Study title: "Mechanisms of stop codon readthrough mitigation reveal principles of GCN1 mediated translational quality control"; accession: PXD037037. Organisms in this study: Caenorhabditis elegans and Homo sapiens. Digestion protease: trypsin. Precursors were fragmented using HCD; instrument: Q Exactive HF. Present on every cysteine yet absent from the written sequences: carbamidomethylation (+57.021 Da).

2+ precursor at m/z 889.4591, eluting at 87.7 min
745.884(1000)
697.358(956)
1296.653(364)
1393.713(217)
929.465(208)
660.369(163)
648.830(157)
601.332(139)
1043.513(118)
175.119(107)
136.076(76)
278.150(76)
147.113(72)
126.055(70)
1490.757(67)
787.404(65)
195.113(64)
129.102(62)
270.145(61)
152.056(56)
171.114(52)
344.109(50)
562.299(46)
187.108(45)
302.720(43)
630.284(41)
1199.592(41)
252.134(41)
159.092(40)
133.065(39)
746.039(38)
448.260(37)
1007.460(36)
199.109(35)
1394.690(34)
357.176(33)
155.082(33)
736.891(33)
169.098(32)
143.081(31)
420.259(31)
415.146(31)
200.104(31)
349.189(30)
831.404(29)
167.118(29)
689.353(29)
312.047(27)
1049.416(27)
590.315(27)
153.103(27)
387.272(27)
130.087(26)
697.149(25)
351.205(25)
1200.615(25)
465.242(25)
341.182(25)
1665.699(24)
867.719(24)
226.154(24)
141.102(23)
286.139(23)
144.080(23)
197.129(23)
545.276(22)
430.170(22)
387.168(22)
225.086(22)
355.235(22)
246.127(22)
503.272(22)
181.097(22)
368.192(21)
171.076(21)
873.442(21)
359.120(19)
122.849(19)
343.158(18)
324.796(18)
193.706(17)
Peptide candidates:
  VSTPPPGVNPGDGSELVR | confident, 99%
Mods: none; Calculated monoisotopic mass: 1776.9006 Da; Mass error: +1.7 ppm; Matched intensity: 70%; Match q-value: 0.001; Protein: Tensin homolog (tns-1, H2L045); Residues: 1123-1140; Organism: Caenorhabditis elegans; Neutral mass: 1776.904 Da
Fragment annotation:
  175.119 y1
  387.272 y3
  660.369 y6
  929.465 y9
  465.242 y9++
  1043.513 y10
  1199.592 y12
  1296.653 y13
  648.830 y13++
  1393.713 y14
  697.358 y14++
  1490.757 y15
  745.884 y15++
  187.108 b2
  787.404 y16-H2O++
  831.404 y17-NH3++
  169.098 b2-H2O
  270.145 b3-H2O
  155.082 PG internal
  167.118 PP-CO internal
  171.114 TP-CO internal
  181.097 TP-H2O internal
  195.113 PP internal
  199.109 TP internal
  252.134 PPG internal
  286.139 STP internal
  349.189 PPPG internal
  351.205 PPGV internal
  368.192 PGVN internal
  562.299 PPPGVN internal